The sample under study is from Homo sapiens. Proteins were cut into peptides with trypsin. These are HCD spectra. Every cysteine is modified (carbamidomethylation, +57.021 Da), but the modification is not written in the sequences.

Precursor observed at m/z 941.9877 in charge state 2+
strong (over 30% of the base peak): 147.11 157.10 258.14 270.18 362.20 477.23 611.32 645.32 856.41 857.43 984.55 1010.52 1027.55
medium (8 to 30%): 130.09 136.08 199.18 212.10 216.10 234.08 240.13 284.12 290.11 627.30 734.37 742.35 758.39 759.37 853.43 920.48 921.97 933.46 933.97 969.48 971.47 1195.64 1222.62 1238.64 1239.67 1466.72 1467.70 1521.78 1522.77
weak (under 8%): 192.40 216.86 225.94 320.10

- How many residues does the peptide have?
  It has 16 residues.

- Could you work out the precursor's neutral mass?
  Mass (neutral) 1881.961 Da, computed as (m/z − 1.00728) × 2.

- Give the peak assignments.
  y1 (147.11); y3 (362.20); y4 (477.23); y6 (645.32); y7 (759.37); y8 (856.41); y13 (1466.72); b1 (157.10); b2 (270.18); b8 (1027.55); b10 (1238.64); b13 (1521.78); y1-NH3 (130.09); y2-NH3 (258.14); y6-H2O (627.30); y11-H2O (1222.62); b8-NH3 (1010.52); b10-NH3 2+ (611.32); p-NH3 2+ (933.46); internal PN (212.10); internal SQ (216.10); internal PAD (284.12); b13 isotope (1522.77)

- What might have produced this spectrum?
  [+43.0058]-LIFPERIDPNPADSQK - 99%

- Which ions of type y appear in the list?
  y1, y3, y4, y6, y7, y8 and y13.

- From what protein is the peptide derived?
  TIP41-like protein (TIPRL, O75663), residues 252 to 267.